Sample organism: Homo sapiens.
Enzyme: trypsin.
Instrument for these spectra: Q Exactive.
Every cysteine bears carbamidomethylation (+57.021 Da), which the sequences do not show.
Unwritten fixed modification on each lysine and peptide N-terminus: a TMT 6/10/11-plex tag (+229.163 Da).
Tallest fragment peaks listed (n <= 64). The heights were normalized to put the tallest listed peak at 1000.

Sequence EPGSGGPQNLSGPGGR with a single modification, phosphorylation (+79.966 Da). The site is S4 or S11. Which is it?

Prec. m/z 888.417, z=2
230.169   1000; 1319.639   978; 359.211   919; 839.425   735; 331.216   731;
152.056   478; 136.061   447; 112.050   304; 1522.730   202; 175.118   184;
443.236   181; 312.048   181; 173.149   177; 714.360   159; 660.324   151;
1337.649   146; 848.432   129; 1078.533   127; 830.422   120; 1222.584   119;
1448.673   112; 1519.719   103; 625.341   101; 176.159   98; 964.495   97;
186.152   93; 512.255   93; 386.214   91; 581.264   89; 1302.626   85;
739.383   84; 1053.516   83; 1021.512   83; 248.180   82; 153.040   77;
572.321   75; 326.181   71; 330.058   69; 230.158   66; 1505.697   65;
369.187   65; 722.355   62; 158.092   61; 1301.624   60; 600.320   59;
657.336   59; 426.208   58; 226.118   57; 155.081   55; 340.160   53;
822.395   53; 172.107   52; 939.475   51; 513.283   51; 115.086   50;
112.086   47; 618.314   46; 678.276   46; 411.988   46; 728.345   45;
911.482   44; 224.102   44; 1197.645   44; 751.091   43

Site assignment: S11 (EPGSGGPQNLS(+79.97)GPGGR). Placement on S11 fits b4 at 600.320, b6 at 714.360 and b9 at 1053.516; placement on S4 does not.

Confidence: 99%
Annotation: 112.09 imm R-NH3 | 155.08 int PG | 158.09 y1-NH3 | 175.12 y1 | 226.12 int PQ | 230.17 cleaved tag | 331.22 a1 | 340.16 int PQN | 359.21 b1 | 369.19 y4-NH3 | 386.21 y4 | 426.21 y5-NH3 | 443.24 y5 | 512.26 y6-H3PO4 | 513.28 b3 | 572.32 a4 | 600.32 b4 | 625.34 y7-H3PO4 | 657.34 b5 | 660.32 y15-H3PO4(2+) | 714.36 b6 | 739.38 y8-H3PO4 | 839.43 precursor-H3PO4(2+) | 911.48 a8 | 939.48 b8 | 964.50 y10-H3PO4 | 1021.51 y11-H3PO4 | 1053.52 b9 | 1078.53 y12-H3PO4 | 1222.58 y14-H3PO4 | 1319.64 y15-H3PO4